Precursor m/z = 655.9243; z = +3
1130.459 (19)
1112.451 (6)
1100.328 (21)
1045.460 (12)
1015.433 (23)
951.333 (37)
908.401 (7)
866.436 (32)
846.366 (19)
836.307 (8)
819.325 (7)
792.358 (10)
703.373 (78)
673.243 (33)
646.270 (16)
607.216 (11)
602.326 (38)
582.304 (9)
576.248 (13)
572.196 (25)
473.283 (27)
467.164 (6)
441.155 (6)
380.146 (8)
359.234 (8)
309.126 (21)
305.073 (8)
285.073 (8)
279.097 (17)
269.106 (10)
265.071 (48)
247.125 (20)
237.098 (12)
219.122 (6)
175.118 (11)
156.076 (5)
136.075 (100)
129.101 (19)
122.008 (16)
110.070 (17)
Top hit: HMDGMTYDC[Methylthio]YTENIAR
Confidence: firm
Formula: C80H120N22O28S4
Precursor mass error: -0.7 ppm
Matched intensity: 66%
Bond coverage: 11 of 15
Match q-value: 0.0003
Protein: FAD_binding_3 domain-containing protein (HPBE_LOCUS4732, A0A183FED7)
Residues: 112-127
Protein's organism: Heligmosomoides polygyrus
Stretches of unproven order: H1-M2, D3-G4, N13-A15
Assigned peaks:
136.075  imm. Y
703.373  y6
602.326  y5
951.333  b8
673.243  b6
866.436  y7
473.283  y4
572.196  b5
1015.433  y8
1100.328  b9
1130.459  y9
279.097  int YD
110.070  imm. H
175.118  y1
269.106  b2
380.146  int TYD
836.307  b7
441.155  b4
467.164  b8-H2O²⁺
1112.451  y9-H2O

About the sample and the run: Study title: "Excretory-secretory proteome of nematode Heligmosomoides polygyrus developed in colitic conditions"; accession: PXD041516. Taxonomy: Heligmosomoides polygyrus bakeri. Recorded for this sample: material: excretory-secretory products; time: L4 stage (6 days post infection). Enzymatic digestion was performed using trypsin. Acquisition was done on LTQ Orbitrap Elite.